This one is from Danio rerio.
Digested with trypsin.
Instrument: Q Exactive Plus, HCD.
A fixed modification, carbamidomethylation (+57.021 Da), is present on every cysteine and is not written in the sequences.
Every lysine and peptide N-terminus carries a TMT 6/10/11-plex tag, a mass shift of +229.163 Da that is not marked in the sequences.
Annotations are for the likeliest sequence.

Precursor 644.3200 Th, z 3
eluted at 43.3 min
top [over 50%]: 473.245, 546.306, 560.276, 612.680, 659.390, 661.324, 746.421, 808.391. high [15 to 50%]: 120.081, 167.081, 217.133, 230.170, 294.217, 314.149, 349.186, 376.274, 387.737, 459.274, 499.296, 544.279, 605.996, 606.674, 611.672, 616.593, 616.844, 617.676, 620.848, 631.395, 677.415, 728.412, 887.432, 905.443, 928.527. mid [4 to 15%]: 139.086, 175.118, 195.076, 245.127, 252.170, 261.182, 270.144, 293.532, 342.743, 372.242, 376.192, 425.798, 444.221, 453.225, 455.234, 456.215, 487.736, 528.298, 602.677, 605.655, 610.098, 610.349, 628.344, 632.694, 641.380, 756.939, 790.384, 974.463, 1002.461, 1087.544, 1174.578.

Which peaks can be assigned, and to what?
imm F 120.081
y1 175.118
internal PF-CO 217.133
intact tag 230.170
internal PF 245.127
b2 372.242
y4 376.192
y9-H2O^2 444.221
y9^2 453.225
y5-H2O 455.234
y5-NH3 456.215
b3 459.274
y5 473.245
y10-H3PO4^2 487.736
b4-H2O 528.298
y11-H3PO4^2 544.279
b4 546.306
y6 560.276
a5 631.395
b5-H2O 641.380
b5 659.390
y7 661.324
b6-H2O 728.412
b6 746.421
y8-H2O 790.384
y8 808.391
y9-H2O 887.432
y9 905.443
b8-H3PO4 928.527
y10-H3PO4 974.463
y11-H3PO4 1087.544
y12-H3PO4 1174.578

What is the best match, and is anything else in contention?
AASSLSLS(ph)PFTSPGGSR, probability 99%

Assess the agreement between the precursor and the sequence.
The m/z calculates to 644.3206, so the error is -1.0 ppm.

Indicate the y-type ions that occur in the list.
y1, y4, y5, y6, y7, y8 and y9.

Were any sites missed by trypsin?
None present.